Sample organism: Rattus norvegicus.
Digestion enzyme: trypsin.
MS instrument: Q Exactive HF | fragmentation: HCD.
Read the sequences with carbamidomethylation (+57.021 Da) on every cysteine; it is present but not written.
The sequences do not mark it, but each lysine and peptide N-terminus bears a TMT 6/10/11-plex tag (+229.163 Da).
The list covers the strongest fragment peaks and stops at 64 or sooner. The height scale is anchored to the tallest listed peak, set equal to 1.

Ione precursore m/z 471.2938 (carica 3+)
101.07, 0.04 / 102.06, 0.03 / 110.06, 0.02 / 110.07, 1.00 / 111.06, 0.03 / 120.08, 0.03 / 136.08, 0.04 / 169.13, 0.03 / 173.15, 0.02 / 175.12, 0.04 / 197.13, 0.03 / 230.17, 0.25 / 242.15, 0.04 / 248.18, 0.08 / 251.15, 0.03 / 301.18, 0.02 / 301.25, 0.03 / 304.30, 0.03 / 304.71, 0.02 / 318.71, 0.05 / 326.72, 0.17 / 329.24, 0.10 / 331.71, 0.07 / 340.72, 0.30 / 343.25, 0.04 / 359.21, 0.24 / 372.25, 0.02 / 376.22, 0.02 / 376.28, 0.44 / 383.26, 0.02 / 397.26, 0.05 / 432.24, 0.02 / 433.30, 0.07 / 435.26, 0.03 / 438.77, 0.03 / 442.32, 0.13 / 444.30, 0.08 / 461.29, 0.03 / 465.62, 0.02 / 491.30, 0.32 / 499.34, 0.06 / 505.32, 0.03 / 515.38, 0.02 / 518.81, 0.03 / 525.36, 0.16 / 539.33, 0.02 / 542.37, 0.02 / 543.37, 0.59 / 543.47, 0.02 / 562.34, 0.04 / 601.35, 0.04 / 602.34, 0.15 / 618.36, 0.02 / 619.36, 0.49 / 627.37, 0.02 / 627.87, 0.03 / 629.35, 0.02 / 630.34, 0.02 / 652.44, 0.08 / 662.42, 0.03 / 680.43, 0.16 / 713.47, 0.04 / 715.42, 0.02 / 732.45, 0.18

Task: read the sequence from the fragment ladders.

Given a precursor m/z of 471.2938 and a charge of 3+, the neutral mass equals 1410.860 Da.

y ions, from the C-terminus, starting at water plus a proton (19.018):
y1 376.28: +357.26 = K(+229.16)
y2 491.30: +115.02 = D
y3 619.36: +128.06 = Q
y4 732.45: +113.09 = L/I
Step from the final y ion to the whole peptide (MH+): 679.42 = a gap (residues unknown)

The b ladder begins at 1.007 (a proton) and is read from the N-terminus:
b1 329.24: +328.23 = V with the terminal +229.16
b2 442.32: +113.08 = L/I
b3 543.37: +101.05 = T
b4 680.43: +137.06 = H

So the match is VITHLQDK, and its mass works out to 1410.860 Da. The mass differences alone cannot distinguish L from I.

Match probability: 0.99
Marked peaks: 376.28 is y1 | 491.30 is y2 | 619.36 is y3 | 732.45 is y4 | 435.26 is y5++ | 329.24 is b1 | 442.32 is b2 | 543.37 is b3 | 680.43 is b4 | 340.72 is b4++ | 397.26 is b5++ | 461.29 is b6++ | 518.81 is b7++ | 601.35 is y3-H2O | 602.34 is y3-NH3 | 301.18 is y3-H2O++ | 715.42 is y4-NH3 | 525.36 is b3-H2O | 662.42 is b4-H2O | 331.71 is b4-H2O++ | 301.25 is a1 | 515.38 is a3 | 652.44 is a4 | 465.62 is parent-NH3+++ | 242.15 is int LQ | 251.15 is int HL | 101.07 is Q immonium | 110.07 is H immonium | 230.17 is whole tag